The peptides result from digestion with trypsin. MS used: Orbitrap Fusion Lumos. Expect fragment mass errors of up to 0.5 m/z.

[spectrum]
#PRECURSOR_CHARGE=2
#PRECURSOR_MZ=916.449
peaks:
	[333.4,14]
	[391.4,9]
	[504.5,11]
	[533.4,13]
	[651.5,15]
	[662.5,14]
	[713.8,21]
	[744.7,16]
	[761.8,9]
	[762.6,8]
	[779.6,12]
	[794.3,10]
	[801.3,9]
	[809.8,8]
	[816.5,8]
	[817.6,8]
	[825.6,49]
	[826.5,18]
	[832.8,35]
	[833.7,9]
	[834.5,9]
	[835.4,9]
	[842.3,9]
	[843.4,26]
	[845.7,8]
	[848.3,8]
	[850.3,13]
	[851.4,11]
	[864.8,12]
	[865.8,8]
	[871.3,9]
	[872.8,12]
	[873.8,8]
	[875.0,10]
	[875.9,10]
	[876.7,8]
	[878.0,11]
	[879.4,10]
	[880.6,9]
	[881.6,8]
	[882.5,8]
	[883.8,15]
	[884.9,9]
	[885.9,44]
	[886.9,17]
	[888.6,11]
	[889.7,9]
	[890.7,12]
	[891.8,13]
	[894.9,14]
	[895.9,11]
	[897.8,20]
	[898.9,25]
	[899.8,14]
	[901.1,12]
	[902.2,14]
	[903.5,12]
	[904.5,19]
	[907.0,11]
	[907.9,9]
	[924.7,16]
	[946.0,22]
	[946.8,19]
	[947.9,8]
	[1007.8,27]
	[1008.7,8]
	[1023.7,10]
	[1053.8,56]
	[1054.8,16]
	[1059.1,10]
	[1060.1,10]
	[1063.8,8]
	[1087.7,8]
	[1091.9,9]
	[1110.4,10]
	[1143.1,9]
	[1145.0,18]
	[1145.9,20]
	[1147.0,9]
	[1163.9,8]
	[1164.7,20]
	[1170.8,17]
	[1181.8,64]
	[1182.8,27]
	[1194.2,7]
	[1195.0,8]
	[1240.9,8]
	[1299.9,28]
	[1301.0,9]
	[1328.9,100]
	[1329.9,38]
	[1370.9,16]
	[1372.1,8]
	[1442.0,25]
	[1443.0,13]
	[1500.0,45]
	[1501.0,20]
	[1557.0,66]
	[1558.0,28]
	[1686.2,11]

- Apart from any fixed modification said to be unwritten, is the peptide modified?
  No, none.

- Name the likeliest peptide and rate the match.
  FKDIFQEVYEAEWK
ID confidence: 0.99

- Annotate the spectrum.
  333.4	y2
662.5	y5
825.6	y6
924.7	y7
1053.8	y8
1181.8	y9
1328.9	y10
1442.0	y11
1557.0	y12
843.4	y13^2
391.4	b3
504.5	b4
651.5	b5
779.6	b6
1007.8	b8
1170.8	b9
1299.9	b10
1370.9	b11
1500.0	b12
1686.2	b13
1163.9	y9-H2O
890.7	b7-H2O
826.5	y6+i
1008.7	b8+i
1054.8	y8+i
1182.8	y9+i
1301.0	b10+i
1329.9	y10+i
1372.1	b11+i
1443.0	y11+i
1501.0	b12+i
1558.0	y12+i

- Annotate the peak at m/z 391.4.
  The annotation at m/z 391.4 is b3, which stands for the first 3 residues (FKD), charge 1+.